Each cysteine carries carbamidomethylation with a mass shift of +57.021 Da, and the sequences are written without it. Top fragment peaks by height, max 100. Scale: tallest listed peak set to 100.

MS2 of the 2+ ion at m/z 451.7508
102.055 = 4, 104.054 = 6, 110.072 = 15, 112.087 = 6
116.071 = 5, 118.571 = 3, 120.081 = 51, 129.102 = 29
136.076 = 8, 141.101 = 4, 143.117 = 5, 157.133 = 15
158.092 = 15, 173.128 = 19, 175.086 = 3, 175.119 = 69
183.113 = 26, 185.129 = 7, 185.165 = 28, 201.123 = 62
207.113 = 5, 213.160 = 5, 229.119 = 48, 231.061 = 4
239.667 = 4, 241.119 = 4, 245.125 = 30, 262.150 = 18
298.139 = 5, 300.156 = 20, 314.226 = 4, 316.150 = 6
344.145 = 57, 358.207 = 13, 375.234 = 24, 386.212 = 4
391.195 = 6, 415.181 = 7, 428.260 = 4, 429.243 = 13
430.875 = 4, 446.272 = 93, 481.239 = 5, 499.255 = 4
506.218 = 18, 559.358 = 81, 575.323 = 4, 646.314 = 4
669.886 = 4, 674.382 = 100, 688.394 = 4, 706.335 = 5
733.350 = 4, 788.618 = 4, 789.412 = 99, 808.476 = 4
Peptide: IDDIALSR
Posterior probability: 99%
Formula: C38H67N11O14; Backbone bonds with an ion: 7 of 7; Protein: T-complex protein 1 subunit delta (NCU02839, Q7RV38); Precursor neutral mass: 901.487 Da; Order not shown by the fragments: none
Fragment assignments: 674.382 is y6, 789.412 is y7, 446.272 is y4, 559.358 is y5, 175.119 is y1, 201.123 is a2, 344.145 is b3, 229.119 is b2, 245.125 is y2-NH3, 375.234 is y3, 300.156 is internal DIA, 262.150 is y2, 158.092 is y1-NH3, 157.133 is internal IA-CO, 429.243 is y4-NH3, 358.207 is y3-NH3, 415.181 is internal DDIA, 185.129 is internal IA, 112.087 is immonium R-NH3, 316.150 is a3, 428.260 is y4-H2O, 231.061 is internal DD

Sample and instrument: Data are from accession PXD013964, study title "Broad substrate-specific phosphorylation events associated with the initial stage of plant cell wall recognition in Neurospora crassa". In terms of species, the sample is from Neurospora crassa. Sample conditions: strain: FGSC 2489; genotype: wild type; medium: Vogel's salts, pre-grown on 2% sucrose; treatment: D-galacturonic acid + L-rhamnose; dose: 1 mM each; time: 2 minute. The proteins were cleaved with trypsin. Data were collected on Q Exactive.